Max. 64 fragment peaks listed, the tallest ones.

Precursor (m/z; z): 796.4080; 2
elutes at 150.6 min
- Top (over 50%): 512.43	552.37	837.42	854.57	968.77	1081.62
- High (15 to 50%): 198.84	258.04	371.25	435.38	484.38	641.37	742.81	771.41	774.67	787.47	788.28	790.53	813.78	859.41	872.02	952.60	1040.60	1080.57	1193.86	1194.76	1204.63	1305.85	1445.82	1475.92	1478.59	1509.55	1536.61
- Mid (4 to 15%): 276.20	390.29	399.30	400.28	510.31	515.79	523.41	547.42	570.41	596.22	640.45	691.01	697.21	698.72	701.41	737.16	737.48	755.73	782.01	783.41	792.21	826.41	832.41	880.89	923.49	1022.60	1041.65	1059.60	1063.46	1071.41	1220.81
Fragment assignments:
276.20,y2
552.37,y4
837.42,y6
952.60,y7
1080.57,y8
1193.86,y9
399.30,b4
512.43,b5
640.45,b6
854.57,b8
1040.60,b9
1445.82,b12
737.48,b7-H2O
1022.60,b9-H2O
484.38,a5
371.25,a4 or y3-H2O
787.47,parent-H2O²⁺
1041.65,b9 isotope
1194.76,y9 isotope
Sequence: GPMLLQDVWYLEK
Confidence: very strong, 99%
Close rivals: nothing close
PTMs: none | Theoretical neutral mass: 1590.8116 Da | Precursor mass error: -6.4 ppm | Matched intensity: 45% | Bonds covered: 8 of 12 | Protein: Catalase (katA, A0A975BKI2) | Position in protein: 28-40 | Protein's organism: Desulfonema magnum | Residues whose order the peaks leave open: G1-L4, Y10-L11

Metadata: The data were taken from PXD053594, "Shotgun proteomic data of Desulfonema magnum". In terms of species, the sample is from Desulfonema magnum str. Montpellier. Experimental condition: material: cells; medium: butyrate; extract: whole-cell lysate, in-solution tryptic digest (shotgun). Enzyme: trypsin. The spectra were recorded on Bruker Daltonics amaZon series. Fragment m/z values are accurate only to about 0.5.